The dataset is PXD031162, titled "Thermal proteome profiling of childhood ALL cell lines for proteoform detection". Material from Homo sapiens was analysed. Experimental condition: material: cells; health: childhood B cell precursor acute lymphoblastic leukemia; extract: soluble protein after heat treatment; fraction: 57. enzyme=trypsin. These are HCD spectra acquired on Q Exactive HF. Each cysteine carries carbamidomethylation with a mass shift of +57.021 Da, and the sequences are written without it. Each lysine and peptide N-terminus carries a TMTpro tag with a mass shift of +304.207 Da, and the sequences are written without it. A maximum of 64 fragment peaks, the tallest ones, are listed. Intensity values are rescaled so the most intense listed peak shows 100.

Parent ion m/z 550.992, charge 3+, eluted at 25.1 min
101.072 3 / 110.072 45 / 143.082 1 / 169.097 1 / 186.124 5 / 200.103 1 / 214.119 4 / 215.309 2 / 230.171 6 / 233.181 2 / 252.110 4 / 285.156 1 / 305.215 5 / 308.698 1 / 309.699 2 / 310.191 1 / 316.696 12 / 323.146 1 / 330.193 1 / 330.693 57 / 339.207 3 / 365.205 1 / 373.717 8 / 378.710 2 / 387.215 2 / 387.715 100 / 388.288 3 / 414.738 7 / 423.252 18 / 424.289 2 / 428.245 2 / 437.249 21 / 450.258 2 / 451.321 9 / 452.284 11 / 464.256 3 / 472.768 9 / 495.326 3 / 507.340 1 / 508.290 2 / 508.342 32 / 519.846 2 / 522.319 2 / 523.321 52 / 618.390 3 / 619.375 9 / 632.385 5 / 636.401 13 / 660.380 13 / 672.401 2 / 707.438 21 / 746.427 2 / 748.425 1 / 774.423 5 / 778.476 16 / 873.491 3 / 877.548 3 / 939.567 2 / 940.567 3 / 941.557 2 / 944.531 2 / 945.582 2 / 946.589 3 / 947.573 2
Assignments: y1 (451.321), y2 (508.342), y3 (636.401), y4 (707.438), y5 (778.476), y6 (877.548), b1 (452.284), b2 (523.321), b3 (660.380), b3++ (330.693), b4 (774.423), b4++ (387.715), b5 (873.491), b5++ (437.249), b6 (944.531), b6++ (472.768), b7++ (508.290), y3-H2O (618.390), y3-NH3 (619.375), y3-NH3++ (310.191), b4-H2O++ (378.710), b5-H2O++ (428.245), b6-NH3++ (464.256), a1 (424.289), a2 (495.326), a3 (632.385), a4 (746.427), internal-AA (143.082), internal-NV-CO (186.124), internal-AQ (200.103), internal-NV (214.119), internal-HN (252.110), internal-NVA (285.156), internal-AHN (323.146), Q immonium (101.072), H immonium (110.072), tag ion (305.215)
Plausible peptides:
1) FAHNVAAQGK	99%
Mods: only the fixed ones; Theoretical neutral mass: 1649.9499 Da; Share of listed intensity explained: 83%; Protein: Rab GDP dissociation inhibitor beta (GDI2, P50395); Residues: 339-348; Taxon: Homo sapiens; Precursor neutral mass: 1649.954 Da; Order taken from the database: none